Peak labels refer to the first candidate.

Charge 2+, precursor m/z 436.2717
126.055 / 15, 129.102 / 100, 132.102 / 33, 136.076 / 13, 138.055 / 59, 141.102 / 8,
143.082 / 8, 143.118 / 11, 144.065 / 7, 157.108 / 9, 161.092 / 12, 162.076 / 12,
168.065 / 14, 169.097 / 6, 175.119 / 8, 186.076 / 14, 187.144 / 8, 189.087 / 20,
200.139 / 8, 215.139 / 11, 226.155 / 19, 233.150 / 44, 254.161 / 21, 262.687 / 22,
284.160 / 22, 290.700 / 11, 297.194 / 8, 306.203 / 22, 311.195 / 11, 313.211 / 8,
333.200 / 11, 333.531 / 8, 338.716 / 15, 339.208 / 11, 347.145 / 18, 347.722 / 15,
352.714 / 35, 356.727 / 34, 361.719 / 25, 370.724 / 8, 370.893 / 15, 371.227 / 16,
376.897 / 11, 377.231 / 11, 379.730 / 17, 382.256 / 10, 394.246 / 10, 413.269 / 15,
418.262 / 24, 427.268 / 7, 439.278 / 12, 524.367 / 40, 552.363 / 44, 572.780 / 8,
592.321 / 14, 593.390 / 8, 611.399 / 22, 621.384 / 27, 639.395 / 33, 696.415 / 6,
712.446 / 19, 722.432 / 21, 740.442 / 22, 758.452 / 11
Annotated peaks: [(132.102, "y1"), (233.150, "y2"), (254.161, "b2"), (382.256, "b3"), (439.278, "b4"), (552.363, "b5"), (639.395, "b6"), (740.442, "b7"), (370.724, "b7(2+)"), (215.139, "y2-H2O"), (621.384, "b6-H2O"), (311.195, "b6-H2O(2+)"), (722.432, "b7-H2O"), (361.719, "b7-H2O(2+)"), (524.367, "a5"), (611.399, "a6"), (712.446, "a7"), (427.268, "precursor-H2O(2+)")]
Top hit: RPKGLSTL (confidence 99%)
Modifications: none | Molecular formula: C38H70N12O11 | Calculated monoisotopic mass: 870.5287 Da | Precursor mass error: +0.2 ppm | Share of listed intensity explained: 35% | Bond coverage: 6 of 7 | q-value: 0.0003 | Source protein: Rab GTPase-activating protein 1-like (RABGAP1L, Q5R372) | Location: 527-534 | Observed mass: 870.529 Da

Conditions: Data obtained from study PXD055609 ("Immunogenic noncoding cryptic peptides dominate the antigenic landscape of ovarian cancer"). Taxon: Homo sapiens. The peptides were analyzed without enzymatic digestion. For these measurements the instrument was Orbitrap Eclipse and fragmentation was done by HCD.